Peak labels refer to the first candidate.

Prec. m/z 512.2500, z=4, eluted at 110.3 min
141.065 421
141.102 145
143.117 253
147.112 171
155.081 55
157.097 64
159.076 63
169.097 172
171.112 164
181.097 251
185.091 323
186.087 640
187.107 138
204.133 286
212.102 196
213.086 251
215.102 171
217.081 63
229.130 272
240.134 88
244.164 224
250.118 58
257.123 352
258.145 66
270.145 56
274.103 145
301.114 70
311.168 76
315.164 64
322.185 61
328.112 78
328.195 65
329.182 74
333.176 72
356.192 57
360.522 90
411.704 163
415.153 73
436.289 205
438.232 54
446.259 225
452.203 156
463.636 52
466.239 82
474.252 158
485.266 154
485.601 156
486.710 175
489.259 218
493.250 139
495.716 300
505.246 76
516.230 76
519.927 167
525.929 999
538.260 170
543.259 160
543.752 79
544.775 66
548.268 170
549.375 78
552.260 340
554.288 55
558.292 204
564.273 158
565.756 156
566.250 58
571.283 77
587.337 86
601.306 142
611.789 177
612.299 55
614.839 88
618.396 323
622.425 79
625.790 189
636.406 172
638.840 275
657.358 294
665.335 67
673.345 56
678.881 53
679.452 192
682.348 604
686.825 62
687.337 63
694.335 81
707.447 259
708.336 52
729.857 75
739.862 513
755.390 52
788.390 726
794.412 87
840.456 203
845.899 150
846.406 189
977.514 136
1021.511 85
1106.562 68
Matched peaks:
ion	m/z
y15^3	525.929
y15^2	788.390
b3	186.087
y13^2	682.348
y14^2	739.862
b4	257.123
y2	204.133
y12^2	638.840
a4	229.130
y4	446.259
y9^2	489.259
y8	840.456
y16^2 13C	846.406
y16^3	564.273
y16^2	845.899
y2-NH3	187.107
y9	977.514
int(SGL-H2O)	240.134
int(DPD)	328.112
y3	333.176
y10	1106.562
int(SGL)	258.145
y10-H2O^2	544.775
a5	328.195
y3-H2O	315.164
b5	356.192
y13-H2O^2	673.345
Match: GGAAVDPDSGLEHSAHVLEKG (confidence 99%)
Mods: none | Elemental formula: C86H136N26O32 | Calculated monoisotopic mass: 2044.9814 Da | Precursor error: -5.1 ppm | Explained intensity: 40%

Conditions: This sample is of Homo sapiens origin. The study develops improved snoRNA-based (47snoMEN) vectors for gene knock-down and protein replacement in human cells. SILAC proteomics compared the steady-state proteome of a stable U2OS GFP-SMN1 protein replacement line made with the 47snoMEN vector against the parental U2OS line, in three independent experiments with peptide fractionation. Sample details: strain: U2OS; material: whole cell lysate; method: SILAC (light vs heavy arginine), Q Exactive Top10 DDA. Fragmentation mode: HCD.